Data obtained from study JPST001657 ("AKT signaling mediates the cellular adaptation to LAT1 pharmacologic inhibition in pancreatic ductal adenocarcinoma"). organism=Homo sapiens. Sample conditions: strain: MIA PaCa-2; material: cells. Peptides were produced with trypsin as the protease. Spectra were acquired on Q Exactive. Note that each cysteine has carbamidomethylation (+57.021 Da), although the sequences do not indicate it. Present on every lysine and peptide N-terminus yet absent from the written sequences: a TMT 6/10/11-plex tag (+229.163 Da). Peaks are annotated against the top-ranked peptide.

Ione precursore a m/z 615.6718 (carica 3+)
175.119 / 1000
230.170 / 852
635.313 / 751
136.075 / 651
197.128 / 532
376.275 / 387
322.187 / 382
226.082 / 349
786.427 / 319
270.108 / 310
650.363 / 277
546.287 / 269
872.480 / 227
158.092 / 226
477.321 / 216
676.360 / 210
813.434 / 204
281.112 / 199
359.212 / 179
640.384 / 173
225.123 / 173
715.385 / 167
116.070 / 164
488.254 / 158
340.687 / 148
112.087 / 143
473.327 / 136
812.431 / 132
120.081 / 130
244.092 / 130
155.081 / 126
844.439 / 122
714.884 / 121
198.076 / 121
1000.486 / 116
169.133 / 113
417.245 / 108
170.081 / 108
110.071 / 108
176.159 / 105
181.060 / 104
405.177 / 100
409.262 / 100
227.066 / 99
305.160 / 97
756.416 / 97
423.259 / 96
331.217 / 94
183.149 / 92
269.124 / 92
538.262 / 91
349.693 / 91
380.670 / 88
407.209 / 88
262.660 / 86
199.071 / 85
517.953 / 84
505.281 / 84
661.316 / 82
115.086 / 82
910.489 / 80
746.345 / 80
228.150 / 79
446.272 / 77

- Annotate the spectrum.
  175.119 = y1 | 417.245 = y3 | 546.287 = y4 | 661.316 = y5 | 1000.486 = y8 | 359.212 = b1 | 488.254 = b2 | 423.259 = b3^2 | 650.363 = b7^2 | 714.884 = b8^2 | 158.092 = y1-NH3 | 331.217 = a1 | 112.087 = imm R-NH3 | 230.170 = cleaved tag | 715.385 = b8^2+i

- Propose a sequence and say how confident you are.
  1. EEKPIEDEIER (0.99)